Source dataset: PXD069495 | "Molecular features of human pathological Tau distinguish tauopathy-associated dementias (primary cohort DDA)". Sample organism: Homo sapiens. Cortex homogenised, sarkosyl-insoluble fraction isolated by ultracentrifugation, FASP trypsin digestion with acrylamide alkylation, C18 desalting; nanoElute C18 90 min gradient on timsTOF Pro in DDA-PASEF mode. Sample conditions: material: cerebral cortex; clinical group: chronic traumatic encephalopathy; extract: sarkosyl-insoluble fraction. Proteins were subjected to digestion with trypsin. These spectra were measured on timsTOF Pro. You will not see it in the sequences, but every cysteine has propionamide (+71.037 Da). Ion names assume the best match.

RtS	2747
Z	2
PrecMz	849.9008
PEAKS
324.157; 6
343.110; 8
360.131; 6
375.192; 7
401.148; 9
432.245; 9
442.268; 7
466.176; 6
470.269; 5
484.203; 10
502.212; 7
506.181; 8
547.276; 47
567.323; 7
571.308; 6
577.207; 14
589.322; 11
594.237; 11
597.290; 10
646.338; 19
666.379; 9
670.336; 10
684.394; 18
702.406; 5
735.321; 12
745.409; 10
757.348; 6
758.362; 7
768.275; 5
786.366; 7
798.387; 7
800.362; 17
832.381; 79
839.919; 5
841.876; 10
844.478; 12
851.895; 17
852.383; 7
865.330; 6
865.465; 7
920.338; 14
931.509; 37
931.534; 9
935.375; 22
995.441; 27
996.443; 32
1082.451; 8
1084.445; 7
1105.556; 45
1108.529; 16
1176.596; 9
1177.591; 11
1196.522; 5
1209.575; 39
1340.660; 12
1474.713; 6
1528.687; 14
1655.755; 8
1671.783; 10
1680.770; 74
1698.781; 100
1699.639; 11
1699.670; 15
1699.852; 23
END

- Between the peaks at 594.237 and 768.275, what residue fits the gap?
  It works out to 174.038, which fits cysteine (C) with propionamide (residue mass 174.046).

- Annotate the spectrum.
  1698.78 parent
547.28 y5
1105.56 y10
931.51 y9
646.34 y6
577.21 b5-NH3
844.48 y8
594.24 b5
1177.59 y11 iso1
745.41 y7
670.34 y12++
1176.60 y11
432.25 y4
343.11 b3-NH3
360.13 b3
757.35 y13++
466.18 internal-GCYA
768.28 b6

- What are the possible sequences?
  QGCYACSVVVDGEVK - secure